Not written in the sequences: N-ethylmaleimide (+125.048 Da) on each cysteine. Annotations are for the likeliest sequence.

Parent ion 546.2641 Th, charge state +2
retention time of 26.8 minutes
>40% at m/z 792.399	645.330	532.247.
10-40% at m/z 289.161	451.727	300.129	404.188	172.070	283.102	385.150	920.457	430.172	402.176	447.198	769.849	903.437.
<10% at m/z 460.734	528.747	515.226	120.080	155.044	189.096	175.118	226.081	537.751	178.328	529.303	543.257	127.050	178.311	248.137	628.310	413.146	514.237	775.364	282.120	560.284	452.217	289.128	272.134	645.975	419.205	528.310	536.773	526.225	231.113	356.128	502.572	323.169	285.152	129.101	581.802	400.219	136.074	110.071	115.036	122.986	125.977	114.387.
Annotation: 120.080 is immonium F | 155.044 is b2-NH3 | 172.070 is b2 | 175.118 is y1 | 272.134 is a3 | 282.120 is b3-H2O | 283.102 is b3-NH3 | 289.161 is y2 | 300.129 is b3 | 323.169 is y5(2+) | 404.188 is y3 | 419.205 is a4 | 430.172 is b4-NH3 | 447.198 is b4 | 451.727 is y7-H2O(2+) | 452.217 is y7-NH3(2+) | 460.734 is y7(2+) | 514.237 is y4-H2O | 515.226 is y4-NH3 | 532.247 is y4 | 537.751 is p-NH3(2+) | 543.257 is b5-NH3 | 560.284 is b5 | 628.310 is y5-NH3 | 645.330 is y5 | 775.364 is y6-NH3 | 792.399 is y6 | 903.437 is y7-NH3 | 920.457 is y7
Proposed peptides:
1. GNQFIQDNR (almost certain)
PTMs: none; Molecular formula: C45H70N16O16; Precursor error: -1.8 ppm; Matched intensity: 79%; Neutral mass: 1090.514 Da

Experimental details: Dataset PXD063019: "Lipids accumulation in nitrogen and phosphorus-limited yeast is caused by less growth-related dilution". The study's record names Yarrowia lipolytica and Rhodotorula toruloides. Experimental condition: strain: IFO0880; material: cells; method: label-free data-dependent acquisition, Orbitrap Fusion Lumos. Protease: trypsin. Fragmentation: HCD.